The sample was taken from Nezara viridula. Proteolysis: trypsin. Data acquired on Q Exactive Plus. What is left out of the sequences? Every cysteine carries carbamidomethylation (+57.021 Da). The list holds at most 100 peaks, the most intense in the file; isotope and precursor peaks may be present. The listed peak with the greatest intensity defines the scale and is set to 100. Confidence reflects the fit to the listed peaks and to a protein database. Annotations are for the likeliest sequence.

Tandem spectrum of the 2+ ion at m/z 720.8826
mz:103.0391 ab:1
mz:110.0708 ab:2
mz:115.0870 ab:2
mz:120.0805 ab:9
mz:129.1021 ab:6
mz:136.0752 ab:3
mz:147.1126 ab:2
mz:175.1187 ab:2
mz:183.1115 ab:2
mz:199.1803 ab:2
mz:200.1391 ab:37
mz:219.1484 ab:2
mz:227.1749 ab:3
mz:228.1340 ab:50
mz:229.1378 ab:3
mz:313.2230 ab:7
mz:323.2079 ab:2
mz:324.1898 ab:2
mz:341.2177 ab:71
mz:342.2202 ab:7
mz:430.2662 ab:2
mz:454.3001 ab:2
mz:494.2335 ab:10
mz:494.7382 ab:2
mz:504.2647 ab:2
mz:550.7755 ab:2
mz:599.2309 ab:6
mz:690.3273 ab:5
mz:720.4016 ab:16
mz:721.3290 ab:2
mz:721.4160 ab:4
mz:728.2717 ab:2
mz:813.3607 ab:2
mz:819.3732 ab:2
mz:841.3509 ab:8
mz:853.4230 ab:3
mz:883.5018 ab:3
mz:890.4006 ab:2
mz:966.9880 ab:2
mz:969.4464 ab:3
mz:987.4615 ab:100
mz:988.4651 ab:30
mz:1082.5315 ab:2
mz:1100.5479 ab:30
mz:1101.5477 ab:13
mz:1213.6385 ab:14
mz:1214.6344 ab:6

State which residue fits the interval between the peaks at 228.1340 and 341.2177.
The gap is 113.0837, which matches leucine or isoleucine (L/I), residue mass 113.0841.

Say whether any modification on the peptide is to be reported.
No, nothing to report.

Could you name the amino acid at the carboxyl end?
The residue is lysine (K).

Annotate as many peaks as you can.
147.1126 y1 +K, 504.2647 y4 +DEL, 690.3273 y6 +GE, 819.3732 y7 +E, 890.4006 y8 +A, 987.4615 y9 +P, 494.2335 y9^2, 1100.5479 y10 +I, 550.7755 y10^2, 1213.6385 y11 +I, 228.1340 b2 +NL, 341.2177 b3 +I, 454.3001 b4 +I, 129.1021 y1-H2O, 969.4464 y9-H2O, 1082.5315 y10-H2O, 323.2079 b3-H2O, 324.1898 b3-NH3, 200.1391 a2, 313.2230 a3, 199.1803 internal LI-CO, 227.1749 internal LI, 599.2309 internal PAEGED, 229.1378 b2 iso1, 342.2202 b3 iso1, 494.7382 y9^2 iso1, 988.4651 y9 iso1, 1101.5477 y10 iso1, 1214.6344 y11 iso1

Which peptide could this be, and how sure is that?
NLIIPAEGEDELK
How sure: 99%
Alternatives: nothing close

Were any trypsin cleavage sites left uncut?
No, none.

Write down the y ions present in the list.
y1, y4, y6, y7, y8, y9, y10 and y11.

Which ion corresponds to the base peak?
The ion at m/z 987.4615 is y9, corresponding to the last 9 residues (PAEGEDELK), charge 1+.

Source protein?
K Homology domain-containing protein (NEZAVI_LOCUS8610, A0A9P0MNK9), residues 169 to 181.